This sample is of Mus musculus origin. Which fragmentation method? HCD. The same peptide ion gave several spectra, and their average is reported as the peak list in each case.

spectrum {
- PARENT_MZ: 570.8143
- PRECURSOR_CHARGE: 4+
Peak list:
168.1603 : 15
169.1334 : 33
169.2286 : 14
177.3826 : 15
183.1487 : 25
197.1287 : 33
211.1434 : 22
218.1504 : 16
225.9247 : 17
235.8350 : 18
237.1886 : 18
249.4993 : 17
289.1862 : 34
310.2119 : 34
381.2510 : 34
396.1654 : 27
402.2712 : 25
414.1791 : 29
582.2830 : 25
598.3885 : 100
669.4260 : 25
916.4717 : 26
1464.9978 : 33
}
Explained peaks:
PV-CO internal	169.13
PI-CO internal	183.15
PV internal	197.13
PI internal	211.14
y2	218.15
y3	289.19
PVL internal	310.21
PIGL internal	381.25
b3-H2O	396.17
y4	402.27
b3	414.18
y6	598.39
y7	669.43
Best match: EFHGAKKPIGLC[Carbamidomethyl]C[Carbamidomethyl]IAPVLAAK - 0.90
Modified residues: carbamidomethylation on C12 and carbamidomethylation on C13; Molecular formula: C103H170N28O26S2; Theoretical neutral mass: 2279.2283 Da; Cleavages seen: 6 of 20